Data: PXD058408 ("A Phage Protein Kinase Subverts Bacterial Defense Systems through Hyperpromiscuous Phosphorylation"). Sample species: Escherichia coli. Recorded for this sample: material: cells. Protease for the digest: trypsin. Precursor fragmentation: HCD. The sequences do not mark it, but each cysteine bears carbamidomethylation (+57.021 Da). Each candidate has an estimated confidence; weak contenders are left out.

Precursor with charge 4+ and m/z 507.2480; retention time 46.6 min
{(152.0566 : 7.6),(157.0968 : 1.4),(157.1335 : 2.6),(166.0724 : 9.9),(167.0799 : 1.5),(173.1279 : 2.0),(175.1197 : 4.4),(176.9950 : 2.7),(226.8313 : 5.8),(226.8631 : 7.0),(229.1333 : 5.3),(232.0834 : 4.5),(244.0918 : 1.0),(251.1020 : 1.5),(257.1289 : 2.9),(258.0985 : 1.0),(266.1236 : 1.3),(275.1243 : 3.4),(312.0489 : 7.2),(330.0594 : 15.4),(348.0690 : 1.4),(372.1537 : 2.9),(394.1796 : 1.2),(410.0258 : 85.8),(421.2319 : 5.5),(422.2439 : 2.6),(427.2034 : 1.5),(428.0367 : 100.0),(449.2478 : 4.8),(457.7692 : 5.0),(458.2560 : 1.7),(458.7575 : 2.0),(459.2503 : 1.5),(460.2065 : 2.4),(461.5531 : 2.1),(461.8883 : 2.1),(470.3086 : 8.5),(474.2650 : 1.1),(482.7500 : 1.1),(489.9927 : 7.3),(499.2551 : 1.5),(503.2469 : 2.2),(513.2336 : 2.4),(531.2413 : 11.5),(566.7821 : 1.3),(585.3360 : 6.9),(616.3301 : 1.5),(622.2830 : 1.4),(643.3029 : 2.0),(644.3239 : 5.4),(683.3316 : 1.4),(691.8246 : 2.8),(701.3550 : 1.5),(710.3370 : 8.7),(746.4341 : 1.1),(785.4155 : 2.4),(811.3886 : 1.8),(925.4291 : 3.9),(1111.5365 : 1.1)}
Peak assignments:
ion	m/z
y1 +R	175.1197
y3 +HD	427.2034
y5 +PW	710.3370
y6 +T	811.3886
y7 +N	925.4291
y9 +SV	1111.5365
y11++ +SS	643.3029
y12++ +P	691.8246
y12+++	461.5531
y13+++ +L	499.2551
b2 +HH	275.1243
b5 +GGA	460.2065
b6 +A	531.2413
b6++	266.1236
b7 +L	644.3239
b6-H2O	513.2336
a6	503.2469
a7	616.3301
y12+++ 13C	461.8883
Peptide call: HHGGAALPSSSVNTPWHDR [0.90]
Mods: none | Mass error: +3.1 ppm | Intensity explained: 16% | Protein: Glycerol-3-phosphate regulon repressor (glpR, P0ACL0) | Location: 52-70 | Species: Escherichia coli | Precursor neutral mass: 2024.963 Da